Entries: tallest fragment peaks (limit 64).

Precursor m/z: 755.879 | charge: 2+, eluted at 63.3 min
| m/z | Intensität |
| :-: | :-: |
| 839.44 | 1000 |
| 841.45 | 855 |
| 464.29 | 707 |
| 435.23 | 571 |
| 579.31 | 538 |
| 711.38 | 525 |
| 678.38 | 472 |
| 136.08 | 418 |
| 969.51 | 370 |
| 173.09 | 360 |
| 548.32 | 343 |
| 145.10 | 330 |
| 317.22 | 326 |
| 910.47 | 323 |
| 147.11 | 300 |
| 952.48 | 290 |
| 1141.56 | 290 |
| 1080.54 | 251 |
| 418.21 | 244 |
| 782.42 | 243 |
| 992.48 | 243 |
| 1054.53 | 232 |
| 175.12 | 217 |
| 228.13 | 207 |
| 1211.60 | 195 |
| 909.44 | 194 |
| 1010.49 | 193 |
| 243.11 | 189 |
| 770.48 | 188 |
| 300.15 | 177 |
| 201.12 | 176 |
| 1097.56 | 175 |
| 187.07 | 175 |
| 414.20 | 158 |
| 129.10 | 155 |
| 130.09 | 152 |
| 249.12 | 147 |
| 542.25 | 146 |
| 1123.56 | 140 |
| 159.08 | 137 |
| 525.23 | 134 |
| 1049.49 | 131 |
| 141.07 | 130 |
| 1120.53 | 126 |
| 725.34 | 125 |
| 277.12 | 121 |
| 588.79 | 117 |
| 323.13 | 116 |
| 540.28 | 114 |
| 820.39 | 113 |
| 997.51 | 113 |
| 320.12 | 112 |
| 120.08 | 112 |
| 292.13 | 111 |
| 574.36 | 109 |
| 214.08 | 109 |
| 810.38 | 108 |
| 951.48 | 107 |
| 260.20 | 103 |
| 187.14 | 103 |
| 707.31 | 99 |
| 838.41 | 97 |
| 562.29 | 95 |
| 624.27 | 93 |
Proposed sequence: ADLNQQYVDFGIK - confident
Modified residues: none
Theoretical neutral mass: 1509.7464 Da
Explained intensity: 48%
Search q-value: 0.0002
Protein: Na(+)-translocating NADH-quinone reductase subunit A (nqrA, D8DWC1)
Protein positions: 97-109
Taxon: Segatella baroniae
Stretches of unproven order: A1-D2
Peak annotations:
120.08 immonium F
129.10 y1-H2O
130.09 y1-NH3
136.08 immonium Y
147.11 y1
159.08 a2
187.07 b2
228.13 internal LN
243.11 internal NQ
260.20 y2
292.13 internal QY
300.15 b3
317.22 y3
320.12 internal DFG
414.20 b4
464.29 y4
525.23 b5-NH3
540.28 y9-H2O²⁺
542.25 b5
579.31 y5
678.38 y6
841.45 y7
951.48 y8-H2O
952.48 y8-NH3
969.51 y8
1080.54 y9-NH3
1097.56 y9
1211.60 y10
Further peaks fit a co-eluting peptide: TAISQDHGVTISGSAGAYLPYR, 3+, precursor 755.38. Ions: b2 173.09, y1 175.12, y3 435.23, y4 548.32, y5 711.38, y6 782.42, y7 839.44, b9 909.44, y9 997.51, b10 1010.49, y10 1054.53, y11 1141.56

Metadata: Taxon: Segatella baroniae B14. Sample conditions: strain: B14; material: cells; medium: M2-B. Digestion enzyme: trypsin. Precursors were fragmented using HCD; instrument: Q Exactive HF.